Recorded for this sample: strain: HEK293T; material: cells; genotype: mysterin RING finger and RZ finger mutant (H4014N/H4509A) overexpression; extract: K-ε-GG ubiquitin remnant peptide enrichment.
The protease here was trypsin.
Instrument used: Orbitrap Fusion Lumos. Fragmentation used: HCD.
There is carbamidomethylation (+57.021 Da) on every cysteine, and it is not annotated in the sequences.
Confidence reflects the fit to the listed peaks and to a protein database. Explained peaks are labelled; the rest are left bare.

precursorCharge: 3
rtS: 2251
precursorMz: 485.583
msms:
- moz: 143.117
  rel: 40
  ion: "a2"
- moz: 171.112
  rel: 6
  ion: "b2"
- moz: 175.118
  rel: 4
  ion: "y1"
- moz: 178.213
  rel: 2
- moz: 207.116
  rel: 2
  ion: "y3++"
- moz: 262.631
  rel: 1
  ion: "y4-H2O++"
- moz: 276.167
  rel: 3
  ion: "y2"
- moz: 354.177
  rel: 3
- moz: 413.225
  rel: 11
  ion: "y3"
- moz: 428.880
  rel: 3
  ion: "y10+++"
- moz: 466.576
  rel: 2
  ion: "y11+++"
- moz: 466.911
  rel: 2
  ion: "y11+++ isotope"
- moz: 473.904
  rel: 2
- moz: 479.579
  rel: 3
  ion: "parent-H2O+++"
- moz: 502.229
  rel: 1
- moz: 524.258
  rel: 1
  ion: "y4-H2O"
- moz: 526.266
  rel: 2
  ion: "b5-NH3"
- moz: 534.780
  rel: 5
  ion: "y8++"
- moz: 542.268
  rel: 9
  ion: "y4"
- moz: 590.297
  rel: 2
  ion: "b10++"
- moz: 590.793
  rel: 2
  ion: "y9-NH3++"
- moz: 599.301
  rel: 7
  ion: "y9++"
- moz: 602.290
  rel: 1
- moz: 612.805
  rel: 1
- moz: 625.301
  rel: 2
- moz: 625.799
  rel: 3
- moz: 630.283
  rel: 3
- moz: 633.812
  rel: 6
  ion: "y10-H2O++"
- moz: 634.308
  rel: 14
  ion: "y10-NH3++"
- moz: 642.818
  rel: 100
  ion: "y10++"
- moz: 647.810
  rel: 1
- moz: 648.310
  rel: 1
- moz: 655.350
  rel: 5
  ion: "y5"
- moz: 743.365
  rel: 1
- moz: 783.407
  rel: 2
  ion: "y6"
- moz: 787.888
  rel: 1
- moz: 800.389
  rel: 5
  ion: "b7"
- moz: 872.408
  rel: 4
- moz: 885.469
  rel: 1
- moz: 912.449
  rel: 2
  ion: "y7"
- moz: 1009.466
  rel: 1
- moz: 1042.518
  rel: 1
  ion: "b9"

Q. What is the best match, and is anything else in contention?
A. GLSEREQLEHTR - 99%